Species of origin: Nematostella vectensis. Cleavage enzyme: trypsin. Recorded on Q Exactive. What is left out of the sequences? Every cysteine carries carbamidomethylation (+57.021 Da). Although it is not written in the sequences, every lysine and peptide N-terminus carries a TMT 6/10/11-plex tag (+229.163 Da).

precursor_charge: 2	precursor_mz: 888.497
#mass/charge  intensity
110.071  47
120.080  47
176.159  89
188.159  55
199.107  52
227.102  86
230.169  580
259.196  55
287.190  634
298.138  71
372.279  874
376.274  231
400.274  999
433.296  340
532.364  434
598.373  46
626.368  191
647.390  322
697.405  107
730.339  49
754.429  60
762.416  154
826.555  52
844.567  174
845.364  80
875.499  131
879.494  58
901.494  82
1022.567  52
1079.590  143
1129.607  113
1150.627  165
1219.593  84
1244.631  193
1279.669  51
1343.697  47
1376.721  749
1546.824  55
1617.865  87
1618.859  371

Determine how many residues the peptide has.
The peptide has 13 residues.

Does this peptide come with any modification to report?
None.

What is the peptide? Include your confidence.
GIPEAGFLDDVGK - 99%

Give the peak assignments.
376.27 y1, 433.30 y2, 532.36 y3, 647.39 y4, 762.42 y5, 875.50 y6, 1022.57 y7, 1079.59 y8, 1150.63 y9, 1279.67 y10, 1376.72 y11, 287.19 b1, 400.27 b2, 626.37 b4, 697.41 b5, 754.43 b6, 901.49 b7, 1129.61 b9, 1244.63 b10, 1343.70 b11, 259.20 a1, 372.28 a2, 598.37 a4, 879.49 p-H2O++, 199.11 int(PE-CO), 227.10 int(PE), 298.14 int(PEA), 120.08 Imm-F, 230.17 cleaved tag

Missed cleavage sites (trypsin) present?
The peptide contains none.

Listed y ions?
y1, y2, y3, y4, y5, y6, y7, y8, y9, y10 and y11.

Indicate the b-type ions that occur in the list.
b1, b2, b4, b5, b6, b7, b9, b10 and b11.